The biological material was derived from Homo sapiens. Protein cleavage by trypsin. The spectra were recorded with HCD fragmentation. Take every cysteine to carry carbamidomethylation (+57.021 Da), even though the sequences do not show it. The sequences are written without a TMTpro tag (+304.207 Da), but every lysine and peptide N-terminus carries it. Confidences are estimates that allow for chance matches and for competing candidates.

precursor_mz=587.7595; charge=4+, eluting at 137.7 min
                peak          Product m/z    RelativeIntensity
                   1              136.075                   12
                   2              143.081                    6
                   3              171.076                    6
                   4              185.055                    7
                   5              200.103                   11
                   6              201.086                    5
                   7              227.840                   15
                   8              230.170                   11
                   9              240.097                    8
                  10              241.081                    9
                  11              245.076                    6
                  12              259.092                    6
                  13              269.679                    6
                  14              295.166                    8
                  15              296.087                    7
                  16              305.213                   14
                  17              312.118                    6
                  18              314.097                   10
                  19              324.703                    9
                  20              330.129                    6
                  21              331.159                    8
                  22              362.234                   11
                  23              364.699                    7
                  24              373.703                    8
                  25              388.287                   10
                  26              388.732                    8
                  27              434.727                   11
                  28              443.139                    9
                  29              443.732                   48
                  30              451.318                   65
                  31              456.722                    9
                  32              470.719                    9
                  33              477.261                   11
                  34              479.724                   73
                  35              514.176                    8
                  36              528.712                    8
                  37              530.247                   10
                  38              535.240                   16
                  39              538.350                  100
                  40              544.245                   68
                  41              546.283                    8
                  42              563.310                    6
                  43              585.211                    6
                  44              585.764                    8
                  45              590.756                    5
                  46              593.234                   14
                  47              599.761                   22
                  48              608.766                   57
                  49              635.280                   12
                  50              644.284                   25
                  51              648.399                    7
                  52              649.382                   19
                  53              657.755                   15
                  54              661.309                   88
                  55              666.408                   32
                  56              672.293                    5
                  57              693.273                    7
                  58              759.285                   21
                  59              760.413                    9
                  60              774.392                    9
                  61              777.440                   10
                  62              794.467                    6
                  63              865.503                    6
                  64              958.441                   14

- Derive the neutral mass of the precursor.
  Taking the proton mass 1.00728 off the m/z and then multiplying by 4 gives 2347.009 Da.

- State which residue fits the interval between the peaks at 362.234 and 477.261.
  Gap 115.027: aspartate (D), residue mass 115.027.

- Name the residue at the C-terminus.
  K, lysine.

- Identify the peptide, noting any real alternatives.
  GDS(ph)DIS(ph)DEEAAQQSK (99%)

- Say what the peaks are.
  269.679	y2(2+)
305.213	cleaved tag
312.118	int. EEA-18
324.703	y3-18(2+)
330.129	int. EEA
362.234	b1
388.732	y4-18(2+)
451.318	y1
477.261	b2
538.350	y2
546.283	b3-98
648.399	y3-18
649.382	y3-17
661.309	b4-98
666.408	y3
759.285	b4
774.392	b5-98
777.440	y4-17
794.467	y4
865.503	y5

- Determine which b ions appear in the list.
  b1, b2 and b4.

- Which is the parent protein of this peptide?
  Zinc finger CCCH domain-containing protein 13 (ZC3H13, Q5T200), residues 1012 to 1026.

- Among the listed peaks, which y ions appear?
  y1, y2, y3, y4 and y5.